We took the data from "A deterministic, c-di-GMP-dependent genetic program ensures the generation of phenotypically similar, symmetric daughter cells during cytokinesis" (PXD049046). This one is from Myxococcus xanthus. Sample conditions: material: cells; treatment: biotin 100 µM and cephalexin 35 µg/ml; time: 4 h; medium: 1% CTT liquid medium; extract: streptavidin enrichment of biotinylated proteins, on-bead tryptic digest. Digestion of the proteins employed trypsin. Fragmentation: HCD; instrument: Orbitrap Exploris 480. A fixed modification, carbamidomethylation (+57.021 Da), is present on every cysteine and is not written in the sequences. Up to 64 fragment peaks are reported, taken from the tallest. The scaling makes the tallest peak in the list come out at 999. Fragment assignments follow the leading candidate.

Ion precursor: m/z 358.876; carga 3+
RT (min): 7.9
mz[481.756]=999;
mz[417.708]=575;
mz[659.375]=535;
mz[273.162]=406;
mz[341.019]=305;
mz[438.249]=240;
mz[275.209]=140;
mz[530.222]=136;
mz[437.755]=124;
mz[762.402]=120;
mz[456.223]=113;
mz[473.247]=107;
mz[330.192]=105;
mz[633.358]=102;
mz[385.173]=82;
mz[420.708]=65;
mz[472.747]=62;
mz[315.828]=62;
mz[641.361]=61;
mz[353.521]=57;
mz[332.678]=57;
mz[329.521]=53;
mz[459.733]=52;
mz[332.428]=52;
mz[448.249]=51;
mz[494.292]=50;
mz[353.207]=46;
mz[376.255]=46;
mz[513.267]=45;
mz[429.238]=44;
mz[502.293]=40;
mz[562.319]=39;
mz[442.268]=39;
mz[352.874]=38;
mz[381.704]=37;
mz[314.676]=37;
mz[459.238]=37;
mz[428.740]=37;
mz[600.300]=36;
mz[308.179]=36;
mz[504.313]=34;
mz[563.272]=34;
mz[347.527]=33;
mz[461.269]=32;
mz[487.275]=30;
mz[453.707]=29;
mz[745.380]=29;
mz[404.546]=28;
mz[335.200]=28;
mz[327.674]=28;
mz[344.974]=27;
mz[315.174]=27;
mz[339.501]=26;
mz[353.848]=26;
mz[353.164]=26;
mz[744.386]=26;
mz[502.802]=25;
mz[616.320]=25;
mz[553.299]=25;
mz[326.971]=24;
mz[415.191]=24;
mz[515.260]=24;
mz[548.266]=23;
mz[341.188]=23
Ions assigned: 275.209 y2, 376.255 y3, 504.313 y4, 633.358 y5, 762.402 y6, 381.704 y6^2, 438.249 y7^2, 502.293 y8^2, 335.200 y8^3, 442.268 b4, 308.179 y5-18^2, 744.386 y6-18, 745.380 y6-17, 429.238 y7-18^2, 553.299 b5-18, 352.874 precursor-18^3, 353.207 precursor-18^3 13C
Sequence: AKLEEQTKK
Posterior probability: 99%
Formula: C46H83N13O16; Explained intensity: 18%; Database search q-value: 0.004; From protein: Protein translocase subunit SecA (secA, Q1D1H8); Protein's organism: Myxococcus xanthus; Measured neutral mass: 1073.606 Da